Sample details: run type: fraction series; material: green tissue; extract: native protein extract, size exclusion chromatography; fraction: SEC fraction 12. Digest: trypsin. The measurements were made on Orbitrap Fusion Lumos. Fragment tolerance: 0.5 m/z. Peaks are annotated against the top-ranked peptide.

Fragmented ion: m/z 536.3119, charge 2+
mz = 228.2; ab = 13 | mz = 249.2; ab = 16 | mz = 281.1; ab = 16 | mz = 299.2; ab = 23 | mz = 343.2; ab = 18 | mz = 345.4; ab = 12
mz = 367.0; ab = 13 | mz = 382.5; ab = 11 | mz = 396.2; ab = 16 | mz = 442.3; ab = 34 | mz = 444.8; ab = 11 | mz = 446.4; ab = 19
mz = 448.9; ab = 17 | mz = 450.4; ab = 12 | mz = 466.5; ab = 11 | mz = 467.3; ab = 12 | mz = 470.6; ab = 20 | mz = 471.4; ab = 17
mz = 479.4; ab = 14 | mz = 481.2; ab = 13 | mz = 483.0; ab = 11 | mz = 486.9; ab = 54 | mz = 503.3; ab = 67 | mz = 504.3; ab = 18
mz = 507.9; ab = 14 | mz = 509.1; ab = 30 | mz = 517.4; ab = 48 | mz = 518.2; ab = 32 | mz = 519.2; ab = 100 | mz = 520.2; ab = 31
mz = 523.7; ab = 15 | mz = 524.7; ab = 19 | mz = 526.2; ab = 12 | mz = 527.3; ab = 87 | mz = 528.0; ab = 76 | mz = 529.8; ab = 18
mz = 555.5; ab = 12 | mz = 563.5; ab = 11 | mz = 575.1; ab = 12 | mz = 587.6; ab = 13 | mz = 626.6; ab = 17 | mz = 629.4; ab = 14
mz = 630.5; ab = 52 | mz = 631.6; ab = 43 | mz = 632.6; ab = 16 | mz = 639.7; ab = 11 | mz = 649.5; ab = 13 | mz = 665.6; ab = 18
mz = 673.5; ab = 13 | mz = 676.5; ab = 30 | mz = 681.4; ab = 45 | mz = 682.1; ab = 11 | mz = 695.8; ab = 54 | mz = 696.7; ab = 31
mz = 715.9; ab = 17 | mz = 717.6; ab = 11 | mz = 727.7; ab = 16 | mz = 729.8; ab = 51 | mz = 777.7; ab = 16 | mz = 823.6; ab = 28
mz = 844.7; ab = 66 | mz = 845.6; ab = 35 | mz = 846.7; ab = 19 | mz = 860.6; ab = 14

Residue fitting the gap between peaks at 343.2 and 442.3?
Gap: 99.1 | Match: valine (V) | Residue mass: 99.1

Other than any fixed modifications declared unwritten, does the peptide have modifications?
No, nothing to report.

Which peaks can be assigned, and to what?
* 345.4 = y3 +GLR
* 446.4 = y4 +T
* 517.4 = y5 +A
* 630.5 = y6 +L
* 729.8 = y7 +V
* 844.7 = y8 +D
* 479.4 = y9++ +L
* 228.2 = b2 +NL
* 343.2 = b3 +D
* 442.3 = b4 +V
* 555.5 = b5 +L
* 527.3 = parent-H2O++
* 845.6 = y8 iso1

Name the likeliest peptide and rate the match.
NLDVLATGLR
Match probability: 0.99

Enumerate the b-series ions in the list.
b2, b3, b4 and b5.

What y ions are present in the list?
y3, y4, y5, y6, y7, y8 and y9.

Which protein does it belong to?
MGS-like domain-containing protein (SELMODRAFT_180496, D8SKB9), residues 24 to 33 (shared; other genes: 1).